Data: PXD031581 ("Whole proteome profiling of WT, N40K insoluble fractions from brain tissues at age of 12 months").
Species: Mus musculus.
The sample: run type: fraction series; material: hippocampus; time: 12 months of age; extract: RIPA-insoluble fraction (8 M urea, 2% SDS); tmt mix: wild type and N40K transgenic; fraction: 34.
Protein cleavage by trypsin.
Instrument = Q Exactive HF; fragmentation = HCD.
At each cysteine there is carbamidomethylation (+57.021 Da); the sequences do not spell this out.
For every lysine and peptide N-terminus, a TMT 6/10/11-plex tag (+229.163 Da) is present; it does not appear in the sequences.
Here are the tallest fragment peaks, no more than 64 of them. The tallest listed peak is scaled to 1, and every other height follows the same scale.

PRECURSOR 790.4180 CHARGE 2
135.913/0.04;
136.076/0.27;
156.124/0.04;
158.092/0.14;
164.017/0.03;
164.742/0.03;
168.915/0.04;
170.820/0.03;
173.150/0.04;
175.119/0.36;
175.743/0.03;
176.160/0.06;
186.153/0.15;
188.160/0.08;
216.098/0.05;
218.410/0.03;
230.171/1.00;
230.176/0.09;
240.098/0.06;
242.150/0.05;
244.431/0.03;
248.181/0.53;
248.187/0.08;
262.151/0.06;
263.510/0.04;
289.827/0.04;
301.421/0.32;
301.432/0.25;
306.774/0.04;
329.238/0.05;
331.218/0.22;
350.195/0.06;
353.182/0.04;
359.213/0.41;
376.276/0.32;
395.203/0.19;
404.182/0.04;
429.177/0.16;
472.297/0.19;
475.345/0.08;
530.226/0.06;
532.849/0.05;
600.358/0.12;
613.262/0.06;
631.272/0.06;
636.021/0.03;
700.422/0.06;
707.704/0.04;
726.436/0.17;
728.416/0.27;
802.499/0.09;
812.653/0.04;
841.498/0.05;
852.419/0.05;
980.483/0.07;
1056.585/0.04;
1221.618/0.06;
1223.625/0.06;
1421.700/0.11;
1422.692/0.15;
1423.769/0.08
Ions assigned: imm(Y) at 136.076 | y1-NH3 at 158.092 | y1 at 175.119 | whole tag at 230.171 | a1 at 331.218 | b1 at 359.213 | y3 at 395.203 | b2 at 472.297 | b3 at 600.358 | a4 at 700.422 | b4 at 728.416 | b5 at 841.498 | y7 at 852.419 | y8 at 980.483 | b7 at 1056.585 | y10 at 1221.618
Interpretation: ELQQLSQEYGR [99%]
Formula: C65[13C]4H111N18[15N]O23
Theoretical neutral mass: 1578.8205 Da
Explained intensity: 47%
Backbone bonds with an ion: 8 of 10
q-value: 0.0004
Protein match: Coiled-coil domain containing 121, retrogene 1 (Ccdc121rt1, E9Q6D3)
Stretches of unproven order: S6-Q7, Y9-G10